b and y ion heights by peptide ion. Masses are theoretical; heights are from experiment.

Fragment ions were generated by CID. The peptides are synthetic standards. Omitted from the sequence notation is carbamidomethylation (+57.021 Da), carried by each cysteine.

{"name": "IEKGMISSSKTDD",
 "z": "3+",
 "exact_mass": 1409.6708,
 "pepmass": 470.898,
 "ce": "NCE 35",
 "peakList": [[214.63,11,"b(4)^2"],[243.13,11,"b(2)"],[326.64,29,"y(6)^2"],[336.69,46,"b(6)^2"],[350.12,7,"y(3)"],[370.16,64,"y(7)^2"],[371.23,39,"b(3)"],[380.21,25,"b(7)^2"],[423.72,11,"b(8)^2"],[426.70,39,"y(8)^2"],[428.25,11,"b(4)"],[478.21,11,"y(4)"],[531.29,11,"b(10)^2"],[559.29,29,"b(5)"],[565.25,64,"y(5)"],[581.81,14,"b(11)^2"],[584.78,39,"y(11)^2"],[639.32,36,"b(12)^2"],[649.30,100,"y(12)^2"],[652.28,82,"y(6)"],[672.37,54,"b(6)"],[739.31,79,"y(7)"],[759.41,14,"b(7)"]]}

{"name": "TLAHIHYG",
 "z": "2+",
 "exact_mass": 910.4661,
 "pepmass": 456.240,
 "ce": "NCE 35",
 "peakList": [[215.14,33,"b(2)"],[239.10,37,"y(2)"],[286.18,7,"b(3)"],[313.66,13,"y(5)^2"],[337.19,11,"b(6)^2"],[349.17,75,"y(6)^2"],[376.16,18,"y(3)"],[405.72,19,"y(7)^2"],[418.72,53,"b(7)^2"],[423.24,14,"b(4)"],[489.25,22,"y(4)"],[536.32,9,"b(5)"],[626.30,32,"y(5)"],[673.38,57,"b(6)"],[697.34,100,"y(6)"],[810.43,1,"y(7)"]]}

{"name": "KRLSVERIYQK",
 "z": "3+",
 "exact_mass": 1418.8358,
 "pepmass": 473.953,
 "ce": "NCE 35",
 "peakList": [[143.11,2,"b(2)^2"],[147.11,5,"y(1)"],[275.17,2,"y(2)"],[285.20,2,"b(2)"],[354.21,8,"y(5)^2"],[418.73,3,"y(6)^2"],[435.27,11,"b(7)^2"],[438.23,4,"y(3)"],[468.27,35,"y(7)^2"],[491.81,6,"b(8)^2"],[551.32,6,"y(4)"],[568.33,5,"y(9)^2"],[573.34,38,"b(9)^2"],[584.39,2,"b(5)"],[637.37,100,"b(10)^2"],[646.38,86,"y(10)^2"],[713.43,6,"b(6)"]]}

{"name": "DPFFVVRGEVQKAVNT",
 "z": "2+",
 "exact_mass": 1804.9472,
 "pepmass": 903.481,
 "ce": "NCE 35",
 "peakList": [[360.16,1,"b(3)"],[507.22,1,"b(4)"],[532.31,2,"y(5)"],[606.29,2,"b(5)"],[660.37,2,"y(6)"],[701.88,1,"b(12)^2"],[705.36,1,"b(6)"],[723.91,2,"y(13)^2"],[737.40,1,"b(13)^2"],[759.44,2,"y(7)"],[797.44,4,"y(14)^2"],[845.97,100,"y(15)^2"],[861.46,4,"b(7)"],[945.50,2,"y(9)"],[1047.53,6,"b(9)"],[1101.60,2,"y(10)"],[1146.59,8,"b(10)"],[1200.67,2,"y(11)"],[1274.65,10,"b(11)"],[1299.74,1,"y(12)"],[1402.75,3,"b(12)"]]}

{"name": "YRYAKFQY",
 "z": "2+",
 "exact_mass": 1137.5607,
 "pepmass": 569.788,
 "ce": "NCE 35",
 "peakList": [[182.08,4,"y(1)"],[277.64,5,"b(4)^2"],[293.16,25,"y(4)^2"],[310.14,12,"y(2)"],[320.17,19,"b(2)"],[341.69,3,"b(5)^2"],[415.22,9,"b(6)^2"],[457.21,86,"y(3)"],[479.25,32,"b(7)^2"],[483.24,9,"b(3)"],[488.26,100,"y(7)^2"],[554.27,45,"b(4)"],[585.30,8,"y(4)"],[656.34,6,"y(5)"],[682.37,91,"b(5)"],[819.40,15,"y(6)"],[829.44,42,"b(6)"],[957.49,3,"b(7)"]]}

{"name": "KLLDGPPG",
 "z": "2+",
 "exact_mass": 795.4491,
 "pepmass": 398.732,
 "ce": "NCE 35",
 "peakList": [[173.09,62,"y(2)"],[242.19,12,"b(2)"],[270.14,30,"y(3)"],[312.69,19,"b(6)^2"],[327.17,42,"y(4)"],[355.27,78,"b(3)"],[361.22,100,"b(7)^2"],[442.19,63,"y(5)"],[470.30,48,"b(4)"],[527.32,24,"b(5)"],[555.28,18,"y(6)"],[624.37,100,"b(6)"],[668.36,2,"y(7)"]]}

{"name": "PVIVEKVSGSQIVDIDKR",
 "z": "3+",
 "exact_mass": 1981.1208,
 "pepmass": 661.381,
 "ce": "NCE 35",
 "peakList": [[197.13,7,"b(2)"],[303.21,44,"y(2)"],[310.21,13,"b(3)"],[373.21,4,"y(6)^2"],[383.25,1,"b(7)^2"],[409.28,8,"b(4)"],[418.24,5,"y(3)"],[426.76,2,"b(8)^2"],[429.76,4,"y(7)^2"],[455.27,1,"b(9)^2"],[493.79,3,"y(8)^2"],[531.32,12,"y(4)"],[537.30,3,"y(9)^2"],[538.32,10,"b(5)"],[562.82,6,"b(11)^2"],[565.81,11,"y(10)^2"],[609.33,14,"y(11)^2"],[619.36,15,"b(12)^2"],[646.35,28,"y(5)"],[666.42,2,"b(6)"],[668.90,6,"b(13)^2"],[722.91,8,"y(13)^2"],[726.41,15,"b(14)^2"],[745.42,32,"y(6)"],[765.49,6,"b(7)"],[782.95,4,"b(15)^2"],[787.43,49,"y(14)^2"],[836.97,44,"y(15)^2"],[840.46,33,"b(16)^2"],[852.52,6,"b(8)"],[858.50,11,"y(7)"],[893.51,100,"y(16)^2"],[909.54,3,"b(9)"],[943.04,12,"y(17)^2"],[986.56,2,"y(8)"],[996.57,3,"b(10)"],[1124.63,5,"b(11)"],[1130.62,2,"y(10)"],[1217.65,2,"y(11)"],[1237.72,4,"b(12)"]]}

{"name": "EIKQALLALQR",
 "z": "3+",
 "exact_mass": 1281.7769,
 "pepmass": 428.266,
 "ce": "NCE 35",
 "peakList": [[208.63,6,"y(3)^2"],[244.15,31,"y(4)^2"],[300.70,44,"y(5)^2"],[303.18,38,"y(2)"],[342.21,25,"b(6)^2"],[357.24,6,"y(6)^2"],[398.75,44,"b(7)^2"],[416.26,94,"y(3)"],[487.30,100,"y(4)"],[490.81,12,"b(9)^2"],[520.83,12,"y(9)^2"],[577.37,12,"y(10)^2"],[600.38,50,"y(5)"],[683.41,12,"b(6)"]]}